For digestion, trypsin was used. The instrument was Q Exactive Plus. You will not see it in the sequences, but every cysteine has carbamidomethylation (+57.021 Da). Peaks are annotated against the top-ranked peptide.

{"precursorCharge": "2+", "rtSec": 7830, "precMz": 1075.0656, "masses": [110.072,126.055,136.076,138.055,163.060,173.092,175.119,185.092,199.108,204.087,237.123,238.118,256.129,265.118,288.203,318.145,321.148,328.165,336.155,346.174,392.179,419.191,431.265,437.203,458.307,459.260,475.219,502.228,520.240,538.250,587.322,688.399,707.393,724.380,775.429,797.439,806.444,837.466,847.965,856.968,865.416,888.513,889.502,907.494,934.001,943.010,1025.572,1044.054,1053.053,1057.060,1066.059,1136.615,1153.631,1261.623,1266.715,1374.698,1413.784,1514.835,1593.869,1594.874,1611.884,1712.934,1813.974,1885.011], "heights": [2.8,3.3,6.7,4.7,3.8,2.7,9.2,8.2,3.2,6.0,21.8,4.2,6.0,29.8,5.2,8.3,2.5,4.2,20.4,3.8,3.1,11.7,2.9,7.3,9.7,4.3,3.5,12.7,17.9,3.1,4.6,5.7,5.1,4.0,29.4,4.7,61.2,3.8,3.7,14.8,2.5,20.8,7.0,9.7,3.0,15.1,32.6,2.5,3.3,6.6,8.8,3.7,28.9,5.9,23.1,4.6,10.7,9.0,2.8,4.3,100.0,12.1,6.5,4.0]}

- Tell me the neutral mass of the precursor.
  2148.117 Da, i.e. (m/z − 1.00728) × 2.

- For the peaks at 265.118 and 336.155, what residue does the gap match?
  Subtraction gives 71.037, which matches the residue mass of alanine (A) (71.037).

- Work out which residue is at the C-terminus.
  Arginine, i.e. R.

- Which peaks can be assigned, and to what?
  y14 = 1611.88, y14^2 = 806.44, y9 = 1025.57, b2 = 265.12, y7 = 775.43, y10 = 1153.63, y11 = 1266.72, a2 = 237.12, y8 = 888.51, b3 = 336.16, b5-H2O = 520.24, y17^2 = 943.01, y15^2 = 856.97, y15 = 1712.93, b4-H2O = 419.19, y12 = 1413.78, y4 = 458.31, y16^2 = 907.49, y1 = 175.12, y13 = 1514.84, prec-H2O^2 = 1066.06, b3-H2O = 318.15, b4 = 437.20, imm Y = 136.08, y16 = 1813.97, b11 = 1261.62, y6 = 688.40, y2 = 288.20, y12^2 = 707.39, y14-H2O^2 = 797.44, b12 = 1374.70, y14-H2O+i = 1594.87, int(PTFL) = 459.26, int(PTF-H2O) = 328.17, y17 = 1885.01, int(PTFLQH) = 724.38, int(PTF) = 346.17, y15-H2O^2 = 847.97, y10-NH3 = 1136.62, int(TP) = 199.11, b5 = 538.25, y17-H2O^2 = 934.00, y14-H2O = 1593.87, imm H = 110.07, int(AT) = 173.09, b8-H2O = 865.42

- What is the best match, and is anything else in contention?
  TYATTPTFLQHISTEAVLR
Confidence: near certain